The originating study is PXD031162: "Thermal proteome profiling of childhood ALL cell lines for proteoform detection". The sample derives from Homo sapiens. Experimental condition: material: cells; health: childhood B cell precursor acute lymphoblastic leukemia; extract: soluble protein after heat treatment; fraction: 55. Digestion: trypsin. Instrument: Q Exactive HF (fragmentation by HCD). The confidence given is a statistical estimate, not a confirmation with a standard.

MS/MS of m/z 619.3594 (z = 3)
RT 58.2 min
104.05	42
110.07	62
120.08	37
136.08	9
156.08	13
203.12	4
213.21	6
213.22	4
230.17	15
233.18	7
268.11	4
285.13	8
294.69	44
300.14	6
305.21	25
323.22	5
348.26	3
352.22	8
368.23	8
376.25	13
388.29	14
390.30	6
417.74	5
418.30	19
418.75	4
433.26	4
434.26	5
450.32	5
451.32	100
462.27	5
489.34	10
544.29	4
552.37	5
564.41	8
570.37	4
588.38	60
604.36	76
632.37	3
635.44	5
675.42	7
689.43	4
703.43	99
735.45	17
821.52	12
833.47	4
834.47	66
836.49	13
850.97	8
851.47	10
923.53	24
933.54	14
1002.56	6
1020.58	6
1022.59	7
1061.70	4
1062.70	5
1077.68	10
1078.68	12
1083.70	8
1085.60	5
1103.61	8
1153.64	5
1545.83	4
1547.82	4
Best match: [+304.2071]-ALDVMVSTFHK[+304.2071]
Certainty: 99%
Monoisotopic mass: 1855.0523 Da | Precursor error: +2.2 ppm | Backbone bonds with an ion: 10 of 10 | Species: Homo sapiens
Fragment ions:
104.05	42 [imm M]
110.07	62 [imm H]
120.08	37 [imm F]
136.08	9 [unknown]
156.08	13 [unknown]
203.12	4 [unknown]
213.21	6 [unknown]
213.22	4 [unknown]
230.17	15 [unknown]
233.18	7 [unknown]
268.11	4 [unknown]
285.13	8 [int(FH)]
294.69	44 [y2^2]
300.14	6 [unknown]
305.21	25 [intact tag]
323.22	5 [unknown]
348.26	3 [a1]
352.22	8 [unknown]
368.23	8 [y3^2]
376.25	13 [b1]
388.29	14 [unknown]
390.30	6 [unknown]
417.74	5 [unknown]
418.30	19 [unknown]
418.75	4 [y4^2]
433.26	4 [unknown]
434.26	5 [unknown]
450.32	5 [unknown]
451.32	100 [y1]
462.27	5 [y5^2]
489.34	10 [b2]
544.29	4 [unknown]
552.37	5 [unknown]
564.41	8 [unknown]
570.37	4 [y2-H2O]
588.38	60 [y2]
604.36	76 [b3]
632.37	3 [unknown]
635.44	5 [unknown]
675.42	7 [unknown]
689.43	4 [unknown]
703.43	99 [b4]
735.45	17 [y3]
821.52	12 [unknown]
833.47	4 [unknown]
834.47	66 [b5]
836.49	13 [y4]
850.97	8 [unknown]
851.47	10 [unknown]
923.53	24 [y5]
933.54	14 [b6]
1002.56	6 [b7-H2O]
1020.58	6 [b7]
1022.59	7 [y6]
1061.70	4 [unknown]
1062.70	5 [unknown]
1077.68	10 [unknown]
1078.68	12 [unknown]
1083.70	8 [unknown]
1085.60	5 [unknown]
1103.61	8 [b8-H2O]
1153.64	5 [y7]
1545.83	4 [unknown]
1547.82	4 [unknown]